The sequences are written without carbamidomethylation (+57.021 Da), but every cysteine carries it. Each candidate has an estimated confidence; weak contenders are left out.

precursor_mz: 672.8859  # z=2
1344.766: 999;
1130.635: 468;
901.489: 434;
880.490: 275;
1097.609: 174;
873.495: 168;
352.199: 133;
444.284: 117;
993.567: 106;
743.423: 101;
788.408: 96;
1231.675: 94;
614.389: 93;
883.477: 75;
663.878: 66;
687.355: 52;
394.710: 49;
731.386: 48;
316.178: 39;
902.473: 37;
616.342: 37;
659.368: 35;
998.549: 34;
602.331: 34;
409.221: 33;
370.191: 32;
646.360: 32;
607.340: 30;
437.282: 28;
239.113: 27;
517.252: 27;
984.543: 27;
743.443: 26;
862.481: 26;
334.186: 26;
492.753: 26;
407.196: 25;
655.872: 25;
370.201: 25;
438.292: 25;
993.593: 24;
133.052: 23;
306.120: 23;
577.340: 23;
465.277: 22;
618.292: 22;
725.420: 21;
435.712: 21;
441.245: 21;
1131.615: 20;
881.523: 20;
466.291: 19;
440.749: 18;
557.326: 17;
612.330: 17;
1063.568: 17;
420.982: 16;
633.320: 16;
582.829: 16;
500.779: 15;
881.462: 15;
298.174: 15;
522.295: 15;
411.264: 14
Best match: LTHLHEGLPVTK (near certain)
Formula: C61H101N17O17
Monoisotopic mass: 1343.7561 Da
Mass error: +0.8 ppm
Measured neutral mass: 1343.757 Da
Peak annotations:
internal TH 239.113
internal PVT 298.174
b3-H2O+ 334.186
b3+ 352.199
b7++ 394.710
internal LPVT 411.264
y8++ 440.749
y4+ 444.284
b4+ 465.277
internal HLHE 517.252
b5+ 602.331
y11-H2O++ 607.340
y6+ 614.389
y11++ 616.342
parent-H2O++ 663.878
y7-H2O+ 725.420
b6+ 731.386
y7+ 743.423
b7+ 788.408
y8-H2O+ 862.481
a8+ 873.495
y8+ 880.490
b8-H2O+ 883.477
b8+ 901.489
y9+ 993.567
b9+ 998.549
b10+ 1097.609
y10+ 1130.635
y11+ 1231.675
parent+ 1344.766

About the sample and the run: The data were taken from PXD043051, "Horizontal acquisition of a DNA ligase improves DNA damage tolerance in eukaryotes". Sampled organism(s): Adineta vaga. Sample conditions: material: whole animal soluble protein extract. Peptides were generated by digestion with trypsin. Spectra were acquired on timsTOF Pro.